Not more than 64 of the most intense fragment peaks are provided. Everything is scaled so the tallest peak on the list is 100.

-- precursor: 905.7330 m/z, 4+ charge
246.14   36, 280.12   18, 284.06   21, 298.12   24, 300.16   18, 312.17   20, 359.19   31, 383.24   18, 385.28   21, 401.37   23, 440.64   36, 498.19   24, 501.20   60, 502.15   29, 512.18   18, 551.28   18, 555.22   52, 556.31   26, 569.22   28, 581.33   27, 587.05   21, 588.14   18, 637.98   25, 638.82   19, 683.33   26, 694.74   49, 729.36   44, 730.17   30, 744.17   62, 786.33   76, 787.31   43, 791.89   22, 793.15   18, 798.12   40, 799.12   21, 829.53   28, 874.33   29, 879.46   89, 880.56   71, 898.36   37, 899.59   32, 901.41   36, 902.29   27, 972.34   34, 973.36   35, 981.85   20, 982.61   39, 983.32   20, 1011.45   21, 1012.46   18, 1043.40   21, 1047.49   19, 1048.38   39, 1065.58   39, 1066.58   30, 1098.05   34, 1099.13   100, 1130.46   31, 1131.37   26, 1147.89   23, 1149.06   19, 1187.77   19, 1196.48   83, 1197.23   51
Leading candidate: AVTESVLESIISPVTMSEFLEEYWPVKPLVAR (prob. 99%)
Calculated monoisotopic mass: 3618.8895 Da; Precursor mass error: +3.7 ppm; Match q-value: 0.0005; Measured neutral mass: 3618.903 Da; Peptide ends: one end was not made by the enzyme
Identified fragments: {"y8": 879.46, "b22++ or y20++": 1196.48, "y5": 555.22, "y9": 1065.58, "b9-H2O": 898.36, "y2": 246.14, "prec-H2O++++": 901.41, "y18++": 1098.05, "y9 isotope": 1066.58, "b6-H2O": 569.22, "b16++ or b8": 829.53, "y6": 683.33, "y19++": 1147.89, "b10-H2O or b19++": 1011.45, "b6": 587.05, "y16++": 981.85, "y17++ or y9-H2O": 1047.49}

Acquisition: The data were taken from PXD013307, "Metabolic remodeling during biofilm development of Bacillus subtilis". Sample: Bacillus subtilis subsp. subtilis NCIB 3610 = ATCC 6051 = DSM 10. Sample conditions: strain: NCIB 3610; material: pellicle biofilm cells; time: 32 h. Cleaved with trypsin. Frag. method: HCD. MS2 resolution: low (0.5 m/z tolerance).